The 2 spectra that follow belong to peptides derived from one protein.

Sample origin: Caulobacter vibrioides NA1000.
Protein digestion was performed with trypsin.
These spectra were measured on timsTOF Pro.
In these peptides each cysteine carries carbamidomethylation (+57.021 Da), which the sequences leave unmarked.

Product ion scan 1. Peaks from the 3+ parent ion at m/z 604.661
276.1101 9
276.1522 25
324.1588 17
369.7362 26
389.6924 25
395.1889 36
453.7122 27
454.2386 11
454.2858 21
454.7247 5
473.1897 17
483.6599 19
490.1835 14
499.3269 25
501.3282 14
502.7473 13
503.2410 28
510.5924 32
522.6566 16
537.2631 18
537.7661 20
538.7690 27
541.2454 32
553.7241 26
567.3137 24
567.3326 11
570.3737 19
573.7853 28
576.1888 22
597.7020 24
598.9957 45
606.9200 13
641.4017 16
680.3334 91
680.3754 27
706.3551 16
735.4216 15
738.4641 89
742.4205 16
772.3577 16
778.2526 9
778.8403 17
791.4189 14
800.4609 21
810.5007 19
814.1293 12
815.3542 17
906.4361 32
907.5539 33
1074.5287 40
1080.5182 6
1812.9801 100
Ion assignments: b5++ 276.1522, int PEP 324.1588, y7++ 369.7362, b8++ 453.7122, b4+ 454.2386, y4+ 499.3269, b10++ 537.7661, y5+ 570.3737, prec-NH3+++ 598.9957, y6+ 641.4017, b6+ 680.3334, y7+ 738.4641, b8+ 906.4361, b10+ 1074.5287
Likeliest peptide: ARPEPEPEPAPAAKPVR
How sure: confident, 99%

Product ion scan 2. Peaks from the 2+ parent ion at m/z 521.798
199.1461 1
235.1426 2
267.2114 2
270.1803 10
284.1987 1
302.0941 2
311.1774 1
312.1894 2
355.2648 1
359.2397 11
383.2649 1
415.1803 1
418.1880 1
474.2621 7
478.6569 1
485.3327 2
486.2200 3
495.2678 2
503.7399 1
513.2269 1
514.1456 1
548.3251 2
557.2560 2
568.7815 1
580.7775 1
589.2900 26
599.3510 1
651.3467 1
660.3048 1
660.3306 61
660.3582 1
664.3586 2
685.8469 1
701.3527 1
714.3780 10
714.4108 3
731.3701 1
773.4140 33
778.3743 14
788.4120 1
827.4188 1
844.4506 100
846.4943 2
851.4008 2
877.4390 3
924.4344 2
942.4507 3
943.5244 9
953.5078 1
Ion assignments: b2+ 199.1461, b3+ 270.1803, int VAL 284.1987, y3+ 359.2397, b4+ 383.2649, int LADD 415.1803, y4+ 474.2621, y5+ 589.2900, y6+ 660.3306, y7+ 773.4140, y8-NH3+ 827.4188, y8+ 844.4506, y9+ 943.5244
Likeliest peptide: VVALADDIAR
How sure: confident, 99%

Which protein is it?
DNA translocase FtsK (ftsK, Q9A262).

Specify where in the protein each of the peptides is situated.
ARPEPEPEPAPAAKPVR (212-228), VVALADDIAR (389-398).

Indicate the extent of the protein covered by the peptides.
The coverage comes to 27 of 819 residues, or 3%.